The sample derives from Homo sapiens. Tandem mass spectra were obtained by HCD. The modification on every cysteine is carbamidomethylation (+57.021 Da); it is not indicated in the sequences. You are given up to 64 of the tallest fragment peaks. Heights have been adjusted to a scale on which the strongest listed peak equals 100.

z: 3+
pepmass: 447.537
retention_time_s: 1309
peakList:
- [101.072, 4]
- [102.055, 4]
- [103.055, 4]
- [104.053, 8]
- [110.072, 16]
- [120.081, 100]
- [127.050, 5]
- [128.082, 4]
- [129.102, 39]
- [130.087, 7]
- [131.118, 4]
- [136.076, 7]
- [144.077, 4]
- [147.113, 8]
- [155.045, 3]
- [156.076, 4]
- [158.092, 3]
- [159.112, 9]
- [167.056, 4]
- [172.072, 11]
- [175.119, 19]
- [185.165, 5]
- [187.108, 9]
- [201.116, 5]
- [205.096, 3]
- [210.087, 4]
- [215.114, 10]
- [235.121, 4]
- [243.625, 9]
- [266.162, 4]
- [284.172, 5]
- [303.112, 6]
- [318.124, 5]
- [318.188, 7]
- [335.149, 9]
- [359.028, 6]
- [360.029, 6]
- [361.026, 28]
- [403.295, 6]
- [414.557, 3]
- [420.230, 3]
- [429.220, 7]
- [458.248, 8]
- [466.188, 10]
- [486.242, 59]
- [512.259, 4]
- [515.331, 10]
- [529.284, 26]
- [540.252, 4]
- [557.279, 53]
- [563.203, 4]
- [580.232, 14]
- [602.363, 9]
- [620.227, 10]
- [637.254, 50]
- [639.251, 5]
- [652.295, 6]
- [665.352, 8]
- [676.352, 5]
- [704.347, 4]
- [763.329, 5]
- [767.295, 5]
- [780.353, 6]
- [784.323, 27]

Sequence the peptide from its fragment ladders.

The precursor's neutral mass is 1339.589 Da, given m/z 447.537 and charge 3+.

Stepping through the y ions from the C-terminus, beginning from water plus a proton (19.018):
y1 175.119: +156.101 = R
y2 335.149: +160.030 = C(+57.02)
y3 466.188: +131.039 = M
y4 580.232: +114.044 = N
y5 637.254: +57.022 = G
y6 784.323: +147.069 = F
Spacing between the final y ion and MH+: 556.27 = an open gap

b ladder, starting at 1.007 for a proton, read from the N-terminus:
b? 429.220: +428.213 = an open gap
b? 486.242: +57.022 = G
b? 557.279: +71.037 = A
b? 704.347: +147.068 = F

Partial sequence: [428.213 Da]GAFGNMCR.

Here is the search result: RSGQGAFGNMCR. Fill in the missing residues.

428.213: RSGQ, 428.213 by calculation
Calculated mass 1339.587 Da; observed 1339.589 Da.

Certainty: almost certain, 99%
Fragment matches:
101.072	imm Q
104.053	imm M
120.081	imm F
144.077	internal-GN-CO
158.092	y(1)-NH3
172.072	internal-GN
175.119	y(1)
205.096	internal-FG
215.114	b(4) 2+
243.625	b(5) 2+
303.112	internal-GNM
318.124	y(2)-NH3
335.149	y(2)
429.220	b(4)
458.248	a(5)
466.188	y(3)
486.242	b(5)
529.284	a(6)
540.252	b(6)-NH3
557.279	b(6)
563.203	y(4)-NH3
580.232	y(4)
620.227	y(5)-NH3
637.254	y(5)
676.352	a(7)
704.347	b(7)
767.295	y(6)-NH3
784.323	y(6)